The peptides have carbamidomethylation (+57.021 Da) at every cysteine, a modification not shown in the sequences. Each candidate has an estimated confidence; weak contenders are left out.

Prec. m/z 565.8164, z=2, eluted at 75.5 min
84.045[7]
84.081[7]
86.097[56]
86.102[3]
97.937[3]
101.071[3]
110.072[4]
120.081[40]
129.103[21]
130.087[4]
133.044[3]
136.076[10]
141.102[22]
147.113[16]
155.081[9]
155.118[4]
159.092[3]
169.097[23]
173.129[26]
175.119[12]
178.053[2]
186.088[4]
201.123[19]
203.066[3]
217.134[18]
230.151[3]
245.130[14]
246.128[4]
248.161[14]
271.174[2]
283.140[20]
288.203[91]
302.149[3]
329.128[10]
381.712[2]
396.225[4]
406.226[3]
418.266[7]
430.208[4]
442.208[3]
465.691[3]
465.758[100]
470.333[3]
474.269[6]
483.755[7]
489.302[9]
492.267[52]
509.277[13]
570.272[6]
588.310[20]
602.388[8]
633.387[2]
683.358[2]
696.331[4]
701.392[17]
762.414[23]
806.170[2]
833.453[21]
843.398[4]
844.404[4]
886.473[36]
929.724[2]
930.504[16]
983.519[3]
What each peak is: y9 2+ 465.758; immonium L/I 86.097; a2 173.129; y7 762.414; y8 833.453; y1-H2O 129.103; b2 201.123; y9 930.504; y1 147.113; y2 248.161; y10 2+ 509.277; int. PAC 329.128; y5 489.302; y6 602.388; immonium K-NH3 84.081; y4 418.266; int. PACLAG 570.272; y1-NH3 130.087; immonium C(cam) 133.044; int. PACL 442.208; y2-H2O 230.151; y7 2+ 381.712
Ranked matches:
1) LSPACLAGITK (0.99)
Mods: only the fixed ones; Chemical formula: C49H87N13O15S; Precursor error: +1.5 ppm; Intensity explained: 44%; Bonds covered: 9 of 10; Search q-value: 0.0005; Taxon: Nematostella vectensis; Measured neutral mass: 1129.618 Da; Order not fixed by the main ion series: G8-I9

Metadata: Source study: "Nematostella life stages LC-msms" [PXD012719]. Derived from Nematostella vectensis. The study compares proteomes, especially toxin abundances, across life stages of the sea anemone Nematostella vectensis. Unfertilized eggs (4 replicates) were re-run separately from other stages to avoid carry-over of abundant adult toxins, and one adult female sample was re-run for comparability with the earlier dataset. Cleaved with trypsin. MS/MS on Q Exactive, fragmentation by HCD.